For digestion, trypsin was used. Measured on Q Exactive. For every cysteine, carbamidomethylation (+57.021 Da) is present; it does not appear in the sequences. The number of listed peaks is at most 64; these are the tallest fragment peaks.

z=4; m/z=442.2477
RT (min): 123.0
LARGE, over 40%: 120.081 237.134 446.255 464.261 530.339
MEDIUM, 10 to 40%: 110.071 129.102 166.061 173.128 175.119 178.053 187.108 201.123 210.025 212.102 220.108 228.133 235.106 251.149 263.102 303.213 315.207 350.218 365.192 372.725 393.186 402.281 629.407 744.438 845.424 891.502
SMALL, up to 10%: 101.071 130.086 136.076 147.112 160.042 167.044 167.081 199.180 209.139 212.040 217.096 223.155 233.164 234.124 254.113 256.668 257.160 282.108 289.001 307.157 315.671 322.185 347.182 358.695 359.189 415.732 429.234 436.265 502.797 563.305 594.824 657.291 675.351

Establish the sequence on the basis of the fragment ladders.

The precursor sits at m/z 442.2477 with charge 4+, so the neutral mass is 1764.962 Da.

The y ions, taken from the C-terminus, build up from water plus a proton (19.018):
y1 175.119: +156.101 = R
y2 303.213: +128.094 = K
y3 402.281: +99.068 = V
y4 530.339: +128.058 = Q
y5 629.407: +99.068 = V
y6 744.438: +115.031 = D
y7 891.502: +147.064 = F
From: last y ion; to: whole peptide (MH+); difference: 874.47 = an unassigned stretch

b series, N-terminal end first, starting from the mass of a proton (1.007):
b2 237.134: +236.127 = possibly H + V
b3 350.218: +113.084 = L/I
b4 464.261: +114.043 = N
b6 675.351: +211.090 = possibly N + P

Between the cleavages of b 675.351 and y 891.502, by the precursor mass: 200.12 = possibly L/I + S, or T + V

Combined: (236.127 Da)LN(211.090 Da)(200.12 Da)FDVQVKR. These steps give only the mass of each gap. Read L as L or I.

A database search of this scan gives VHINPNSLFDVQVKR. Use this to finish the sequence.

Gap 236.127 -> VH (236.127)
Gap 211.090 -> PN (211.096)
Gap 200.12 -> SL (200.116)
Calculated mass 1764.964 Da; observed 1764.962 Da.

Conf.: 99%
Fragment ions: 101.071 is imm Q; 110.071 is imm H; 120.081 is imm F; 173.128 is SL-28 internal; 175.119 is y1; 201.123 is SL internal; 209.139 is a2; 212.102 is NP internal; 223.155 is HI-28 internal; 228.133 is IN internal; 235.106 is FD-28 internal; 237.134 is b2; 251.149 is HI internal; 257.160 is y4-17(2+); 263.102 is FD internal; 303.213 is y2; 315.207 is y5(2+); 350.218 is b3; 365.192 is HIN internal; 372.725 is y6(2+); 402.281 is y3; 429.234 is b8-18(2+); 436.265 is a4; 446.255 is y7(2+); 464.261 is b4; 502.797 is y8(2+); 530.339 is y4; 594.824 is y10-17(2+); 629.407 is y5; 675.351 is b6; 744.438 is y6; 891.502 is y7